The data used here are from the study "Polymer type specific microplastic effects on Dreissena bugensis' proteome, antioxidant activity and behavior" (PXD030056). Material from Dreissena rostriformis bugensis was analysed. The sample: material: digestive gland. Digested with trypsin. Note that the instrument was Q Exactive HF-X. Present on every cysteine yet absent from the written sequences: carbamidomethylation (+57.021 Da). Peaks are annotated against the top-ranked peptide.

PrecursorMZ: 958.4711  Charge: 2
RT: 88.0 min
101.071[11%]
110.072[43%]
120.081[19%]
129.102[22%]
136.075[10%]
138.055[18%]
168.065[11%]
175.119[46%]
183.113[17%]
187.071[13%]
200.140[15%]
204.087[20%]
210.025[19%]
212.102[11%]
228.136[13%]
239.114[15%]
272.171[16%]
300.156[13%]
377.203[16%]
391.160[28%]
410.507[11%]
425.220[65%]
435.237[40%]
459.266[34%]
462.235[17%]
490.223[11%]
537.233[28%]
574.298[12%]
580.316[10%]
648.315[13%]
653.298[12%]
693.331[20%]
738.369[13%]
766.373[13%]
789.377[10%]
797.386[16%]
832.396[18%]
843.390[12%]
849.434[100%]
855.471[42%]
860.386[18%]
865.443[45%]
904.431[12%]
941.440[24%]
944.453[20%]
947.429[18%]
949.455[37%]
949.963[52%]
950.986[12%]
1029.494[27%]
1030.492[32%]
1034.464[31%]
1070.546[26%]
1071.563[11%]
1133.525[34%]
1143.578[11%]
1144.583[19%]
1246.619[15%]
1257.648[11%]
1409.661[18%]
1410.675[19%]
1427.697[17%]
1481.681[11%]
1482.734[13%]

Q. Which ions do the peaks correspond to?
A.
  120.08 F immonium
  136.08 Y immonium
  175.12 y1
  187.07 b2
  391.16 b4
  435.24 y3
  462.24 a5
  490.22 b5
  653.30 b6
  766.37 b7
  832.40 y7-NH3
  849.43 y7
  865.44 b8
  947.43 y8-NH3
  949.46 precursor-H2O 2+
  949.96 precursor-NH3 2+
  1034.46 y9-NH3
  1133.53 y10-NH3
  1246.62 y11-NH3
  1409.66 y12-NH3
  1410.68 y12-NH3 isotope
  1481.68 b14

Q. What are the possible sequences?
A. GEFGVYLVSDGSNRPYR [99%]

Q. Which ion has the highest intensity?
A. The ion at m/z 849.434 is y7, corresponding to the last 7 residues (GSNRPYR), charge 1+.

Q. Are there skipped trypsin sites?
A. Missed cleavages: none.

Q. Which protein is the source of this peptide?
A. Complex I-49kD (DPMN_058193, A0A9D4C1B5, Dreissena polymorpha), residues 409 to 425.

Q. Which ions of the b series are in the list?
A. b2, b4, b5, b6, b7, b8 and b14.